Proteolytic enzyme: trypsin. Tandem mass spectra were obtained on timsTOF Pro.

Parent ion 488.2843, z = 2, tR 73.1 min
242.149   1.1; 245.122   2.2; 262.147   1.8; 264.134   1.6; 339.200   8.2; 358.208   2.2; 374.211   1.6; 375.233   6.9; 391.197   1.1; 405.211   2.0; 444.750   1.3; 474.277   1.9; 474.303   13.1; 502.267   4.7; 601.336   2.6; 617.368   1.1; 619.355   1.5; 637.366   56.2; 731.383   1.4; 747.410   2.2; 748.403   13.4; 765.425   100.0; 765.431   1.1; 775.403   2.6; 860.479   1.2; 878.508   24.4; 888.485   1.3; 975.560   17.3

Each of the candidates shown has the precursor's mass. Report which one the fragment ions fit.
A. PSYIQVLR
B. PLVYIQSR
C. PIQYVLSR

C; PIQYVLSR.

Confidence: 0.99
Identified fragments: {"internal-IQ": 242.149, "y2-NH3": 245.122, "y2": 262.147, "b3": 339.200, "y3-NH3": 358.208, "y6-H2O++": 374.211, "y3": 375.233, "internal-QYV": 391.197, "internal-IQY": 405.211, "y4": 474.303, "b4": 502.267, "b5": 601.336, "y5-H2O": 619.355, "y5": 637.366, "y6-H2O": 747.410, "y6-NH3": 748.403, "y6": 765.425, "y7": 878.508, "precursor": 975.560}